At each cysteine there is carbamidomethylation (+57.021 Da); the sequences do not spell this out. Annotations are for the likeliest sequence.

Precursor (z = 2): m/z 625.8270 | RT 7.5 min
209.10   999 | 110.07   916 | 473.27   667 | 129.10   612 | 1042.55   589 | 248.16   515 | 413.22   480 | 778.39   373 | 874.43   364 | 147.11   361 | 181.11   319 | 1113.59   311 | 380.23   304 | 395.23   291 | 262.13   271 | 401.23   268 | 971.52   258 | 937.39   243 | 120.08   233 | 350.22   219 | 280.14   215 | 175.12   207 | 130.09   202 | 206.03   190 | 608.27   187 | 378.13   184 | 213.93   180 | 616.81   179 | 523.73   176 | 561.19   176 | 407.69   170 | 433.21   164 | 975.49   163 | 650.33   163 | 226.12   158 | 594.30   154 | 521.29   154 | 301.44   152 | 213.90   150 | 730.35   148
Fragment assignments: 147.11 -> y_1 +K; 248.16 -> y_2 +T; 473.27 -> y_4 +PQ; 971.52 -> y_8; 1042.55 -> y_9 +A; 1113.59 -> y_10 +A; 209.10 -> b_2 +HA; 280.14 -> b_3 +A; 521.29 -> b_5 +LQ; 650.33 -> b_6 +E; 778.39 -> b_7 +Q; 129.10 -> y_1-18; 130.09 -> y_1-17; 262.13 -> b_3-18; 181.11 -> a_2; 226.12 -> QP internal; 110.07 -> imm H
First choice: HAALQEQPQTK, probability 99%
PTMs: none | Monoisotopic mass: 1249.6415 Da | Precursor mass error: -1.6 ppm | Share of listed intensity explained: 59% | Measured neutral mass: 1249.639 Da | Cleavage: one end was not made by the enzyme | Residues whose order the peaks leave open: L4-Q5, P8-Q9

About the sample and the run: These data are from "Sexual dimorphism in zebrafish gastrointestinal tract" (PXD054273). Organism of origin: Danio rerio. Sample details: material: gastrointestinal tract. The proteins underwent trypsin digestion. Recorded with HCD fragmentation (instrument: Q Exactive HF).